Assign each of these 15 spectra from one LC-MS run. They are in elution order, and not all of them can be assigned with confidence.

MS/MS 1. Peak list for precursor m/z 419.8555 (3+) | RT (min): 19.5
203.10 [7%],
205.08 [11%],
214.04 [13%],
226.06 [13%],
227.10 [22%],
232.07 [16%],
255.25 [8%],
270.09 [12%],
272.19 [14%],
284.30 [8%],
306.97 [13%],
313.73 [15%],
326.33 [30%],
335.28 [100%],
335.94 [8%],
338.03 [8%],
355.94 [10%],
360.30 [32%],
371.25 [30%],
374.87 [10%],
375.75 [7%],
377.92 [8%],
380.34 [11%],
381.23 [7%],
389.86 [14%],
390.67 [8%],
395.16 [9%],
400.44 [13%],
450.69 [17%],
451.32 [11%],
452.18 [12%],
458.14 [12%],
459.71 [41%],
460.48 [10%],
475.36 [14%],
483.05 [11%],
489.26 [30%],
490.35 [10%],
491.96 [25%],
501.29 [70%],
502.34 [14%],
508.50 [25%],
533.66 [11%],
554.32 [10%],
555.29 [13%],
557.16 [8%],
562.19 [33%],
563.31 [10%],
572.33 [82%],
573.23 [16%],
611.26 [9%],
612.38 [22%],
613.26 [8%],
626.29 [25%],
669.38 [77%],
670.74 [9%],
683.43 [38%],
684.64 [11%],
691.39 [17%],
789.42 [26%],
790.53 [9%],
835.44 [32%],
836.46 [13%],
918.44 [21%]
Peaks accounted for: none
Top candidate: unidentified

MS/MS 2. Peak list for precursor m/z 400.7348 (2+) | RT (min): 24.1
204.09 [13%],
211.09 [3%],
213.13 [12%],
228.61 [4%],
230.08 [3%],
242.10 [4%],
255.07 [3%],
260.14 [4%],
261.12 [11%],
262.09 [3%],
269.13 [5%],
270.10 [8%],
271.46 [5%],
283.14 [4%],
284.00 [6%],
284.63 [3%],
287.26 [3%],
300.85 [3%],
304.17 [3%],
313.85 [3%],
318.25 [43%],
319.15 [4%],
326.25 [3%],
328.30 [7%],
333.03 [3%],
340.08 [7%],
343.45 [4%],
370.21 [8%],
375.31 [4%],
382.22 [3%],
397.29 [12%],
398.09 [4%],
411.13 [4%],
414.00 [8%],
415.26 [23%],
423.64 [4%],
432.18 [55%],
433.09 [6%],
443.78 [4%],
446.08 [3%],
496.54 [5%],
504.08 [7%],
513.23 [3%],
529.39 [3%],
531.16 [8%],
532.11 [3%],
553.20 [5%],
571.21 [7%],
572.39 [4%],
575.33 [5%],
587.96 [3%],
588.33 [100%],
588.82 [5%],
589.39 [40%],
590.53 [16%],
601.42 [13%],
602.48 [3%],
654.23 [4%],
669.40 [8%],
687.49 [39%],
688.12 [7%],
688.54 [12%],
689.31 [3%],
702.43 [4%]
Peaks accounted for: none
Top candidate: unknown

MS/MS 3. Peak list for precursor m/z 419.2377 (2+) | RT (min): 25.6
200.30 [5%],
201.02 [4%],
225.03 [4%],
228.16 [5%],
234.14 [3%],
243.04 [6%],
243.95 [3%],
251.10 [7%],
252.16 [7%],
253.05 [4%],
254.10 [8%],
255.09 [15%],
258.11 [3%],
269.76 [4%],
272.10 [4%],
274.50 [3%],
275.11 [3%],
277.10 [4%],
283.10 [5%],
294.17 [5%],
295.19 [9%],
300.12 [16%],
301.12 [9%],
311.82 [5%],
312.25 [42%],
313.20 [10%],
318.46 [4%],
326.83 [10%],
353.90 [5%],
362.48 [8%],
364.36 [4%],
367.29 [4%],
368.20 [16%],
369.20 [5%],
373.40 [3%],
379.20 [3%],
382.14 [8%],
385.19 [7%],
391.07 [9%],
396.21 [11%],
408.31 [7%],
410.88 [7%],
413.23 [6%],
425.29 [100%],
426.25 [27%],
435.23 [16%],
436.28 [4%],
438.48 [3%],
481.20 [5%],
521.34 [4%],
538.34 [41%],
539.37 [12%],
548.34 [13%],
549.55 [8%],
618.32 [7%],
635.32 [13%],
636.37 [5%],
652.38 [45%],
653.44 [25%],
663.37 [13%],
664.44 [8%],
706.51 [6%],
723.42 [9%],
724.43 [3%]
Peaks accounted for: none
Top candidate: unassigned

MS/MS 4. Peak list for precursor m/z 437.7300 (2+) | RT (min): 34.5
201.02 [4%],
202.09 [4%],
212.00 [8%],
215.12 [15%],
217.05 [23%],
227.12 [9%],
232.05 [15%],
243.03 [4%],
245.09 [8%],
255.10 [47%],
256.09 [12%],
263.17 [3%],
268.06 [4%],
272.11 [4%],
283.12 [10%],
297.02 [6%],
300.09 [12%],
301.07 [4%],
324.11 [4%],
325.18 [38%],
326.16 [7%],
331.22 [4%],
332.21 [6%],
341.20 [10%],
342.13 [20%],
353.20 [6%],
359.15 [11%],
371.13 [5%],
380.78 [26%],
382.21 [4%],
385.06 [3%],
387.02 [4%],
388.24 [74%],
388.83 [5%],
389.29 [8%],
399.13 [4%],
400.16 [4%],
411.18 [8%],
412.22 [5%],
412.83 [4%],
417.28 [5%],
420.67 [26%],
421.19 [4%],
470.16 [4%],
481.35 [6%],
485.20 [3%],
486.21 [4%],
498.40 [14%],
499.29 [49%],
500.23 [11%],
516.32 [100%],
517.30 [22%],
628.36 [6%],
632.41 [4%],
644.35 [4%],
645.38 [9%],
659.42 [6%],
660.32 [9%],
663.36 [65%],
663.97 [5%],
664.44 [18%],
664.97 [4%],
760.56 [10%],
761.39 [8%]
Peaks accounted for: 232.05 (y2 +GR) | 388.24 (y4 +GV) | 516.32 (y5 +Q) | 663.36 (y6 +F) | 760.56 (y7 +P) | 380.78 (y7++) | 212.00 (b2 +NP) | 359.15 (b3 +F) | 215.12 (y2-NH3) | 499.29 (y5-NH3) | 645.38 (y6-H2O) | 341.20 (b3-H2O) | 342.13 (b3-NH3) | 470.16 (b4-NH3) | 500.23 (y5-NH3 iso1) | 517.30 (y5 iso1)
Top candidate: NPFQGVGR - 0.98
Modifications: none
Precursor error: -0.3 ppm

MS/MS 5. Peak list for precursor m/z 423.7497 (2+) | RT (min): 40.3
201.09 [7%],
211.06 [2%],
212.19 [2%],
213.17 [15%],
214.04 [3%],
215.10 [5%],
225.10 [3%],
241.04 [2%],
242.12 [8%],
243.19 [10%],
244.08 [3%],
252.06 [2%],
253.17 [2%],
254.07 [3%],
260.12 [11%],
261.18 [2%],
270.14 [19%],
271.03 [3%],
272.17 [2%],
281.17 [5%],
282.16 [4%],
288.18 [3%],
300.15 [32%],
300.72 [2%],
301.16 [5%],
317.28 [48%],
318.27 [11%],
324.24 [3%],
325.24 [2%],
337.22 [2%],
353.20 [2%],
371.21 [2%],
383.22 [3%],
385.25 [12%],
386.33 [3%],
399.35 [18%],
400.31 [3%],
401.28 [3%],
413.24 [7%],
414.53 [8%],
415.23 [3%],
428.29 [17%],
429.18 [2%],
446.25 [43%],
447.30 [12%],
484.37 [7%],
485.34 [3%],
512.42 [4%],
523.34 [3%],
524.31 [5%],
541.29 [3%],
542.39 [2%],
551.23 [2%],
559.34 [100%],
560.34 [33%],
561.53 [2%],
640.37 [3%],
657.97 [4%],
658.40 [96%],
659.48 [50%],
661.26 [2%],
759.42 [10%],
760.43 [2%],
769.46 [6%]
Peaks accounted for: 317.28 (y3 +GLK) | 446.25 (y4 +E) | 559.34 (y5 +L) | 658.40 (y6 +V) | 759.42 (y7 +T) | 288.18 (b3 +STV) | 401.28 (b4 +L) | 242.12 (y2-H2O) | 243.19 (y2-NH3) | 300.15 (y3-NH3) | 428.29 (y4-H2O) | 541.29 (y5-H2O) | 640.37 (y6-H2O) | 270.14 (b3-H2O) | 383.22 (b4-H2O) | 260.12 (a3 or y2) | 414.53 (precursor-H2O++) | 447.30 (y4 iso1) | 560.34 (y5 iso1) | 659.48 (y6 iso1) | 760.43 (y7 iso1)
Top candidate: STVLEGLK - 0.98
Modifications: none
Precursor error: -1.2 ppm

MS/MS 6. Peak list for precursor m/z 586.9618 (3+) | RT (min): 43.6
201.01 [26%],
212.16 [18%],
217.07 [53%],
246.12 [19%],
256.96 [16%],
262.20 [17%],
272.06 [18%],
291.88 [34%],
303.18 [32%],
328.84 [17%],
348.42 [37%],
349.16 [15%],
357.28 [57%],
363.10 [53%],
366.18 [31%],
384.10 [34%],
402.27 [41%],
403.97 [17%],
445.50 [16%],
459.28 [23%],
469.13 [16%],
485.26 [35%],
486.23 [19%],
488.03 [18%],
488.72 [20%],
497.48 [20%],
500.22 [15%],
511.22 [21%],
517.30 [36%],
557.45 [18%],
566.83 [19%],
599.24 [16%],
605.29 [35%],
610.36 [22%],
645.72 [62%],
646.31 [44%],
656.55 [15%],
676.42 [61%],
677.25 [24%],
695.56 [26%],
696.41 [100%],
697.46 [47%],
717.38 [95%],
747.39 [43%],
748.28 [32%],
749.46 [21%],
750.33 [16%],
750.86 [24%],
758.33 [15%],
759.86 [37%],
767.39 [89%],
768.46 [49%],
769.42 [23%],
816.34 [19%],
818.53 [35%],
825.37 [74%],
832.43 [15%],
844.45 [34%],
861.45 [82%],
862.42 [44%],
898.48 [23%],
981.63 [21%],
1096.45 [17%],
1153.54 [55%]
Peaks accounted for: none
Top candidate: no confident match

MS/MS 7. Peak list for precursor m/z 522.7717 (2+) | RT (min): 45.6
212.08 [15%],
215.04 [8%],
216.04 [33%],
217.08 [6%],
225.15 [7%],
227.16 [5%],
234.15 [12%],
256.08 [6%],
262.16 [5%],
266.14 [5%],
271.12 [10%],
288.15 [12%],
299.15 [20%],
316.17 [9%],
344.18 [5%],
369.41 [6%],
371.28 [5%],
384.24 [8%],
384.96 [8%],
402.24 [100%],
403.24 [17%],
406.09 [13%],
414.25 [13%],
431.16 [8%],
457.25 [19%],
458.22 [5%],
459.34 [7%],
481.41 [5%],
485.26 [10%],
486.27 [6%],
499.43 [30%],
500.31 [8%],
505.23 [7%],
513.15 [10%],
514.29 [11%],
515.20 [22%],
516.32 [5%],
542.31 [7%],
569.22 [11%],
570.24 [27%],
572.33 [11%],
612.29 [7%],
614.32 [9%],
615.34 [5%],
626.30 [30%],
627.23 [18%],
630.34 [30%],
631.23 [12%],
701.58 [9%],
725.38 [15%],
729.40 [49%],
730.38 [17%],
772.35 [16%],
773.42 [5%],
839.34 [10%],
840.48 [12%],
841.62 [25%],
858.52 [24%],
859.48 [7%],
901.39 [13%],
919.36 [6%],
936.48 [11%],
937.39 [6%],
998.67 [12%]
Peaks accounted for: 234.15 (y2 +SK) | 402.24 (y4 +PA) | 515.20 (y5 +I) | 614.32 (y6 +V) | 729.40 (y7 +D) | 858.52 (y8 +E) | 316.17 (b2 +WE) | 431.16 (b3 +D) | 384.24 (y4-H2O) | 840.48 (y8-H2O) | 288.15 (a2 or y3-NH3) | 516.32 (y5 iso1) | 730.38 (y7 iso1) | 859.48 (y8 iso1)
Top candidate: WEDVIPASK - 0.95
Modifications: none
Precursor error: +0.1 ppm

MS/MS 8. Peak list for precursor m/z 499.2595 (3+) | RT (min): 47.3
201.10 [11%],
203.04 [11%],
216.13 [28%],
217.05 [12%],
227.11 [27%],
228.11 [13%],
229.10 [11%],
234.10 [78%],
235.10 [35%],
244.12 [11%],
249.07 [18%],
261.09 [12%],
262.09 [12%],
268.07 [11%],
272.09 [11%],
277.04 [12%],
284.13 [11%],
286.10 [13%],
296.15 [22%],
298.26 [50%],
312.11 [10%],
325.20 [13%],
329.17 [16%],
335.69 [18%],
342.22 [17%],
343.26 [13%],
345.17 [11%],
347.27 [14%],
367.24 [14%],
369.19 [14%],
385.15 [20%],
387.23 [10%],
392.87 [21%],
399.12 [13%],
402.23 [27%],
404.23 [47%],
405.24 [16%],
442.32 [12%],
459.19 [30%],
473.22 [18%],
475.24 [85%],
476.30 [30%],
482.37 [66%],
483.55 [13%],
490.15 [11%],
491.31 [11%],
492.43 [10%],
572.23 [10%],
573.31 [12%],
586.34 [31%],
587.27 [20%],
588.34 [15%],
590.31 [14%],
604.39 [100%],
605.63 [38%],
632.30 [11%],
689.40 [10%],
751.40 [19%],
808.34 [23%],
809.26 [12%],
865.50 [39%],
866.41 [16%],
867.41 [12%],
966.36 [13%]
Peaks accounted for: 234.10 (y2 +SK) | 347.27 (y3 +I) | 404.23 (y4 +G) | 604.39 (y12++) | 402.23 (b3 +[Acetyl]-MDL) | 459.19 (b4 +G) | 573.31 (b6 +GG) | 216.13 (y2-H2O) | 329.17 (y3-H2O) | 387.23 (y4-NH3) | 261.09 (a2) | 405.24 (y4 iso1)
Top candidate: [Acetyl]-MDLGGGMFLKGISK - 0.65

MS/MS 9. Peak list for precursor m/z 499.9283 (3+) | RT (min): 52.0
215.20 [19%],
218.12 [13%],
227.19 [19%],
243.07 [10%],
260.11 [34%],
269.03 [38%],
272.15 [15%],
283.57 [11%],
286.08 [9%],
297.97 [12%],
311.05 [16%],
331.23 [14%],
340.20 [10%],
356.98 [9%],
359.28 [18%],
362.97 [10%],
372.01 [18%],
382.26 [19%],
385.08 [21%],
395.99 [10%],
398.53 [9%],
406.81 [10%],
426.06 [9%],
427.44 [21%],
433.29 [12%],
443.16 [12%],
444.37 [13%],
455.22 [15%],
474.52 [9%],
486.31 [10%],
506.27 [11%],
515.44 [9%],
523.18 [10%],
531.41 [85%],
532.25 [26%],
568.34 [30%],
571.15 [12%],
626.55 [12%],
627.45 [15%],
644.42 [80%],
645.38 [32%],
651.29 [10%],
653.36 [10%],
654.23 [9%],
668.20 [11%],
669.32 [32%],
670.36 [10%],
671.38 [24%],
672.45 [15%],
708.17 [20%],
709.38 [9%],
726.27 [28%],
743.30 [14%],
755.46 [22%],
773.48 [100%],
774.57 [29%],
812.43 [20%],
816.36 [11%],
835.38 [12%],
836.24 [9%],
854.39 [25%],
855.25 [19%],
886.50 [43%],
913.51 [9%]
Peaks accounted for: 260.11 (y2 +IK) | 359.28 (y3 +V) | 531.41 (y5 +GD) | 644.42 (y6 +L) | 455.22 (b4) | 568.34 (b5 +L) | 669.32 (b6 +T) | 726.27 (b7 +G) | 854.39 (b8 +Q) | 651.29 (b6-H2O) | 532.25 (y5 iso1) | 645.38 (y6 iso1) | 670.36 (b6 iso1)
Top candidate: GEMHLTGQLGDVIK - 0.99
Modifications: none
Precursor error: -1.8 ppm

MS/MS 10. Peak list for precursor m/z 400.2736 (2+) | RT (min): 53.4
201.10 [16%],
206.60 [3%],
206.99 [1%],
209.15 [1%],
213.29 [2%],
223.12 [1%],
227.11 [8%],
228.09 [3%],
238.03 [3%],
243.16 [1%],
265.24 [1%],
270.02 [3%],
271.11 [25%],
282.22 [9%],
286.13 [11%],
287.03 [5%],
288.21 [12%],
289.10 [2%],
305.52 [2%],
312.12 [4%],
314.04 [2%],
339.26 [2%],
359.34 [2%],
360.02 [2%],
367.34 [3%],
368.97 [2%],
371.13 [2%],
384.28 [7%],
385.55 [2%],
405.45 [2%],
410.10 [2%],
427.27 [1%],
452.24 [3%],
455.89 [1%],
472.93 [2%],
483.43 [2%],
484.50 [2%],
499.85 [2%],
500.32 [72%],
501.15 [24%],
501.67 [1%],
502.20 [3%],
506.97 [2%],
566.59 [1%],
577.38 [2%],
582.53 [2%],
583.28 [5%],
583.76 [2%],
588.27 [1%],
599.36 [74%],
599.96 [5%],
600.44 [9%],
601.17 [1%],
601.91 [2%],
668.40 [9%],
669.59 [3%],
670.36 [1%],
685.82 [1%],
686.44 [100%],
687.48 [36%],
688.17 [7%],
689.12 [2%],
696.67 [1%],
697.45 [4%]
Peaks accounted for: 288.21 (y2 +LR) | 500.32 (y4 +VI) | 599.36 (y5 +V) | 686.44 (y6 +S) | 201.10 (b2 +LS) | 271.11 (y2-NH3) | 384.28 (y3-NH3) | 668.40 (y6-H2O) | 282.22 (b3-H2O) | 501.15 (y4 iso1) | 669.59 (y6-H2O iso1) | 687.48 (y6 iso1)
Top candidate: LSVVILR - 0.35; else ISVVLLR - 0.35
I/L variants: identical fragment masses.

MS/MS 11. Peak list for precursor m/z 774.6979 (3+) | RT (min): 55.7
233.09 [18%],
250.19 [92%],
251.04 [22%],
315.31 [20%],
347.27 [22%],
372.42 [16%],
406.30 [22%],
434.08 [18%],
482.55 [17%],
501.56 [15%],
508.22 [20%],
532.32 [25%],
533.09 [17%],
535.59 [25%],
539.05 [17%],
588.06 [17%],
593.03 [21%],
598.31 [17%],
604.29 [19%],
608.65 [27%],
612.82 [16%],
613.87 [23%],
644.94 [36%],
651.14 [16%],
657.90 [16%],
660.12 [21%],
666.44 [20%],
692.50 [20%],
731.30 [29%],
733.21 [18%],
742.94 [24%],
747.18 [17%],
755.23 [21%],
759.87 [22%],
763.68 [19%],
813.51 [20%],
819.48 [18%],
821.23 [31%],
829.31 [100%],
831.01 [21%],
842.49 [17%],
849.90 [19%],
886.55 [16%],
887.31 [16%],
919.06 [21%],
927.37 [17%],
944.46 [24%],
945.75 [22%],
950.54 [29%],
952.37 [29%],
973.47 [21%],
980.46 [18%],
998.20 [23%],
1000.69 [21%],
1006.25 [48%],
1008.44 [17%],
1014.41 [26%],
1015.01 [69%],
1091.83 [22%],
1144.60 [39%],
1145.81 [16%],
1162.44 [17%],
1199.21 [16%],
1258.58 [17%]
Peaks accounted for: 347.27 (y3 +EAK) | 532.32 (y5 +NA) | 1144.60 (y11) | 406.30 (b3 +NYQ) | 666.44 (b5 +M[Oxidation]L) | 813.51 (b6 +F) | 250.19 (a2) | 829.31 (y8 or y15++)
Top candidate: NYQM[Oxidation]LFDHINSNPSLNAEAK - 0.35

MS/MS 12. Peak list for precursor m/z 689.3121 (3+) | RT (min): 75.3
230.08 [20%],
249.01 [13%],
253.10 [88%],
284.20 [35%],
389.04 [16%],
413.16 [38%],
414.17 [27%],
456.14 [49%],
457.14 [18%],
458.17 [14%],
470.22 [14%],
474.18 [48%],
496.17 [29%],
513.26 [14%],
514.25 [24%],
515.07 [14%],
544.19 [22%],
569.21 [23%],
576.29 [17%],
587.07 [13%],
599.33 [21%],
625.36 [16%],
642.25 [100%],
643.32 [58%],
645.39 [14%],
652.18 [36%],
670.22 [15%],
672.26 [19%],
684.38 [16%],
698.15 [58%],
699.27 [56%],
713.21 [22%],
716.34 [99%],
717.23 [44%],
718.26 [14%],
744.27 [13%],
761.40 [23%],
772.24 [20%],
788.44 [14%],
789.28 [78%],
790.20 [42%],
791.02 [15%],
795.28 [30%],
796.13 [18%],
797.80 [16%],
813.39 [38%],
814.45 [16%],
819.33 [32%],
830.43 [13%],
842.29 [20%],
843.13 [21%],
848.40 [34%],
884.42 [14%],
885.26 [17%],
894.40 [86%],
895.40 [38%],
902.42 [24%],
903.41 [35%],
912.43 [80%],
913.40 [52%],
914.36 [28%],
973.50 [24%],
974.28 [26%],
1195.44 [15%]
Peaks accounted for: none
Top candidate: none found

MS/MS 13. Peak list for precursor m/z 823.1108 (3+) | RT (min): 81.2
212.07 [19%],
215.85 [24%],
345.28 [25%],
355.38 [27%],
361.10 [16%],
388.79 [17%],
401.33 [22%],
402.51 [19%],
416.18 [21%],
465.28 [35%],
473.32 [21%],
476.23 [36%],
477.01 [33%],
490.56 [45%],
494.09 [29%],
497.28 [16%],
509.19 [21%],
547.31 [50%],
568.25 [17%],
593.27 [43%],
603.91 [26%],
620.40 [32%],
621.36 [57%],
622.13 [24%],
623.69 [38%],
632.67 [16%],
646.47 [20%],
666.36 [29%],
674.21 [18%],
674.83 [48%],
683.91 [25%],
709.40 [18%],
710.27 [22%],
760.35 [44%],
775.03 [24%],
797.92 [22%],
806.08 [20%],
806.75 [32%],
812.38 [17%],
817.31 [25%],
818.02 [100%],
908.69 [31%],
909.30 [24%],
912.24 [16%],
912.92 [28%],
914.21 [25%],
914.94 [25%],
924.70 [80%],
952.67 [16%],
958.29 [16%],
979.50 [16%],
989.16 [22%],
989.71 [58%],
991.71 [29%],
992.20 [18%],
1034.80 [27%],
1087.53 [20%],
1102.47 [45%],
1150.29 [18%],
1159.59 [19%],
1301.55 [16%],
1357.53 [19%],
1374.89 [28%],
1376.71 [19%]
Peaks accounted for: none
Top candidate: no peptide assigned

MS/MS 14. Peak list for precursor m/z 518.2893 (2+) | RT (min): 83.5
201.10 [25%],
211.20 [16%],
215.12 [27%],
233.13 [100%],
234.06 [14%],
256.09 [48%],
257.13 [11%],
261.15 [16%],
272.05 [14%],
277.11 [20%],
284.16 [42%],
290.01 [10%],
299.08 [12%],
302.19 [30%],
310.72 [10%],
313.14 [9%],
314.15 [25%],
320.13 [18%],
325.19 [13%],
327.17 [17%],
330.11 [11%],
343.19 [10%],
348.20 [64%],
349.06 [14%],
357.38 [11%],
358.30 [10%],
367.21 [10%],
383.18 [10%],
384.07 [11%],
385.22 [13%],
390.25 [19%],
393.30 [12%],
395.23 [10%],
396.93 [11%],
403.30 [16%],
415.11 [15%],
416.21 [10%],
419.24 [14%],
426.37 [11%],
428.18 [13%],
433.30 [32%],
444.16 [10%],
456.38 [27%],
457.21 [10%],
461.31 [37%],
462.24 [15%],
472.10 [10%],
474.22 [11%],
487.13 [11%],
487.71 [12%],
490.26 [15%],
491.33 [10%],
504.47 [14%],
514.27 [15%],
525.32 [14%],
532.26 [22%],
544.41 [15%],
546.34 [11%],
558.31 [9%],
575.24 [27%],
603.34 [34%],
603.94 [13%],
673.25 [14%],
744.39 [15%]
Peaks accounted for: none
Top candidate: unidentified

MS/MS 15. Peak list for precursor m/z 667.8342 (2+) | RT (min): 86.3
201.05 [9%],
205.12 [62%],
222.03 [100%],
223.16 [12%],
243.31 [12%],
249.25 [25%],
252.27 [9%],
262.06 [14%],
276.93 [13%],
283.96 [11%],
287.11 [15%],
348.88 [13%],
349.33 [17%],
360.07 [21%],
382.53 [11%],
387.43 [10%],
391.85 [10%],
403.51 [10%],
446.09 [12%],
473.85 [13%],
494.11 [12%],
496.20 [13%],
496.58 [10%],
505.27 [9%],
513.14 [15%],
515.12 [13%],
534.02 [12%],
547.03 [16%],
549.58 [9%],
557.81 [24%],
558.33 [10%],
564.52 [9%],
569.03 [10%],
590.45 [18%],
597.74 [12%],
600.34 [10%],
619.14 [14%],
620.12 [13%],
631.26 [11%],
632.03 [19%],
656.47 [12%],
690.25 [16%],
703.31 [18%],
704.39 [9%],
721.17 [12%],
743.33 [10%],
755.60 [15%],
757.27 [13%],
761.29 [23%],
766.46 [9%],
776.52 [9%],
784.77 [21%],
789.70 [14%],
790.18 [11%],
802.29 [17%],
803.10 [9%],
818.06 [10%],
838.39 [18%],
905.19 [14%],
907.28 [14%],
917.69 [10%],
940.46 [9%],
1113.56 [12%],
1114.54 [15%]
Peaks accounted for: none
Top candidate: no reliable match

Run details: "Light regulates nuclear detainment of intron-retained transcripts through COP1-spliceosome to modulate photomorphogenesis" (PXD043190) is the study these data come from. The sample under study is from Arabidopsis thaliana. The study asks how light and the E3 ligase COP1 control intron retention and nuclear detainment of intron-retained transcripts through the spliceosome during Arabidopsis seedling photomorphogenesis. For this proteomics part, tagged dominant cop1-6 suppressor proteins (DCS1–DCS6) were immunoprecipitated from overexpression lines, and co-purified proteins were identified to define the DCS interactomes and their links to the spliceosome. The sample: genotype: DCS6 overexpression (YFP tag); treatment: immunoprecipitation bait DCS6 (YFP tag). Protease for the digest: trypsin. Acquired on Orbitrap Fusion with HCD. Fragments were measured at unit resolution, so match them within 0.5 m/z.